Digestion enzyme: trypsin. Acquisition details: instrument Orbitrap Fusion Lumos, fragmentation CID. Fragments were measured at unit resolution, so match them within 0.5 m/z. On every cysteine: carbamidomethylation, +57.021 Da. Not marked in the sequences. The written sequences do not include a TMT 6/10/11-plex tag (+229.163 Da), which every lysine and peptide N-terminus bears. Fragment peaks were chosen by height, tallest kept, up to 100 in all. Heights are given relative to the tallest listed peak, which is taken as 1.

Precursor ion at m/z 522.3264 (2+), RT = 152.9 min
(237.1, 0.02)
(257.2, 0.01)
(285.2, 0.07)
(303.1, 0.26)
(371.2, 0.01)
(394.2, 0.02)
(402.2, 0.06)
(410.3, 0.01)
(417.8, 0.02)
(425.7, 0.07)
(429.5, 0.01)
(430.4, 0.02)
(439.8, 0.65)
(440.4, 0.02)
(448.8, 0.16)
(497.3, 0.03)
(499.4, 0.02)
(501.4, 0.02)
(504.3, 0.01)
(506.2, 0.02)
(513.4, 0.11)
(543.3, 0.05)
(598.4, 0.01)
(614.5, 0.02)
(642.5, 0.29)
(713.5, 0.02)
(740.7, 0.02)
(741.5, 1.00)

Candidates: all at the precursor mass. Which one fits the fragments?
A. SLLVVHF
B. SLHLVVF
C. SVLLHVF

Result: A, SLLVVHF. b and y ion matches: 9 for A, 3 for B and 3 for C.

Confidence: 99%
Marked peaks: 285.2 (y2-H2O); 303.1 (y2); 402.2 (y3); 439.8 (b6++); 513.4 (prec-H2O++); 543.3 (b3); 642.5 (b4); 741.5 (b5)